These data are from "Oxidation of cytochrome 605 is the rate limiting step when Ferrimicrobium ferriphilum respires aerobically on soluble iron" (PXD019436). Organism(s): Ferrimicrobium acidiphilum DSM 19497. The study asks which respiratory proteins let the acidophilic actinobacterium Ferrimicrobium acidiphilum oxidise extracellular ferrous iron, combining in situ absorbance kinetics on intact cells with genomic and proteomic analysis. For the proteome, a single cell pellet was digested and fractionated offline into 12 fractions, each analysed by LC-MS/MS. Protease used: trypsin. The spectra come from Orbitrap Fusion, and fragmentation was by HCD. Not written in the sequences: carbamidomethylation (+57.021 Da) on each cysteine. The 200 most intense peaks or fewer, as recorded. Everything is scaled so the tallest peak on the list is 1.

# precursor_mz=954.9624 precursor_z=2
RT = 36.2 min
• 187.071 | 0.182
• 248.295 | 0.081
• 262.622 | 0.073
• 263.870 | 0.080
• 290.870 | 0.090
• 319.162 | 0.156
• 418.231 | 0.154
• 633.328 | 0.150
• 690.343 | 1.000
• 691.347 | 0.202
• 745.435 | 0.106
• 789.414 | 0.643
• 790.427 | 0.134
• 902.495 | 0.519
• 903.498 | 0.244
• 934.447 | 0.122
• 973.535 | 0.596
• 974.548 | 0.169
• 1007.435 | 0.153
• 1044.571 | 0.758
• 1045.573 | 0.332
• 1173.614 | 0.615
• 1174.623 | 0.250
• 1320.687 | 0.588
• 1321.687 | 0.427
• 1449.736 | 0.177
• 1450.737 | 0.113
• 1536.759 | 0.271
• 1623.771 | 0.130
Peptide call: GEVSSEFEAALVGSQVGDK (99%)
Mods: none
Elemental formula: C81H129N21O32
Theoretical neutral mass: 1907.9113 Da
Intensity explained: 88%
Cleavages seen: 13 of 18
Organism: Ferrimicrobium acidiphilum
Neutral mass: 1907.910 Da
Residues the ladder does not order: G1-E2, V3-S4, S14-Q15, G17-K19
Fragment matches:
b2	187.07
y3	319.16
y4	418.23
y6	633.33
y7	690.34
y7 iso1	691.35
y8	789.41
y9	902.50
y9 iso1	903.50
y10	973.54
b10	1007.44
y11	1044.57
y11 iso1	1045.57
y12	1173.61
y12 iso1	1174.62
y13	1320.69
y13 iso1	1321.69
y14	1449.74
y14 iso1	1450.74
y15	1536.76